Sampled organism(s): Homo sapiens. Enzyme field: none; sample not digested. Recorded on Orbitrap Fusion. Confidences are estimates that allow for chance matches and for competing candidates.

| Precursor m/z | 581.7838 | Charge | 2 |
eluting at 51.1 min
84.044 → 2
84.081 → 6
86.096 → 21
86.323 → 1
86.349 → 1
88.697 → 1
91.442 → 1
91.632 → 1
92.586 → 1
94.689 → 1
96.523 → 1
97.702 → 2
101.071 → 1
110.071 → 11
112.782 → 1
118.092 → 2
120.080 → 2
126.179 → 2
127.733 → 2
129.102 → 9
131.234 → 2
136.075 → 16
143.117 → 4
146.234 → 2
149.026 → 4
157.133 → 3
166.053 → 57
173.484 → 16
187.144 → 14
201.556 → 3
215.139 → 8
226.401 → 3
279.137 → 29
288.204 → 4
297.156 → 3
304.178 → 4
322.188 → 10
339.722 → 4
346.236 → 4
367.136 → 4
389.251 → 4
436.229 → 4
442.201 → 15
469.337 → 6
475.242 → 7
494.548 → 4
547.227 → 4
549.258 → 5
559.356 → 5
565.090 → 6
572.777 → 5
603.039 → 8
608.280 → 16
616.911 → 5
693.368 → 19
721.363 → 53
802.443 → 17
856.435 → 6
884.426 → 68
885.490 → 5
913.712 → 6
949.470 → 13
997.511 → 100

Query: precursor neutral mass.
In daltons, 1161.553, from (m/z − 1.00728) × 2.

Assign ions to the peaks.
166.053 is y1 | 279.137 is y2 | 442.201 is y3 | 322.188 is b3 | 436.229 is b4 | 608.280 is b6 | 721.363 is b7 | 884.426 is b8 | 997.511 is b9 | 215.139 is y2-CH4SO | 304.178 is b3-H2O | 157.133 is a2 | 693.368 is a7 | 856.435 is a8 | 572.777 is parent-H2O(2+) | 367.136 is int. HND | 86.096 is immonium L/I | 110.071 is immonium H | 136.075 is immonium Y

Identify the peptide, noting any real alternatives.
ALHNDGIYIM(ox)
Estimated probability: 0.99

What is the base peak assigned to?
The annotation at m/z 997.511 is b9, which stands for the first 9 residues (ALHNDGIYI), charge 1+.

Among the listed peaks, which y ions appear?
y1, y2 and y3.

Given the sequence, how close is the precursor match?
The computed m/z is 581.7817; the error is therefore +3.6 ppm.